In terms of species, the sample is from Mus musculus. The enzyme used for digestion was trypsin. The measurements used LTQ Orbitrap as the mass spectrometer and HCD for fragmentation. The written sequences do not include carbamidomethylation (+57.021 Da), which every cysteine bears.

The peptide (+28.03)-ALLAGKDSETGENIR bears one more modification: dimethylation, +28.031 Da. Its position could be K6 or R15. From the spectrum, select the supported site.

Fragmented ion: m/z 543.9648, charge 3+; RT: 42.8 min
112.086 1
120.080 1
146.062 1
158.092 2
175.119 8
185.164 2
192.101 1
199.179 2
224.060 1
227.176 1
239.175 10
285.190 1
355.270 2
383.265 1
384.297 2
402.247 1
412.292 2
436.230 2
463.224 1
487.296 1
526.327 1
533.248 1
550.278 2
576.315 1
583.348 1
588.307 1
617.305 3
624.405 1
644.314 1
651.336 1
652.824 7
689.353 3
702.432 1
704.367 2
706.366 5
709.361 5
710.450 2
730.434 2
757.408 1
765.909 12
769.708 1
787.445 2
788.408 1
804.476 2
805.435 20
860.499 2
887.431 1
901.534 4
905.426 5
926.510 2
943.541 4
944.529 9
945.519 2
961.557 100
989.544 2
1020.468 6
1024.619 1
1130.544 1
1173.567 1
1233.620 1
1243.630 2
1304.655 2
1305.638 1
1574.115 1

(+28.03)-ALLAGK(+28.03)DSETGENIR, with K6 as the site. Placement on K6 fits y1 at 175.119, y8 at 905.426 and y9 at 1020.468; placement on R15 does not.

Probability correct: 90%
What each peak is: Imm-R-NH3 at 112.086; y1-NH3 at 158.092; y1 at 175.119; a2 at 185.164; internal-AGK(+28.03) at 285.190; y3 at 402.247; y5 at 588.307; y11++ at 617.305; y12-NH3++ at 644.314; y12++ at 652.824; y6 at 689.353; y13++ at 709.361; y14-NH3++ at 757.408; y14++ at 765.909; y8-H2O at 887.431; y8 at 905.426; y9 at 1020.468; y11 at 1233.620; y12 at 1304.655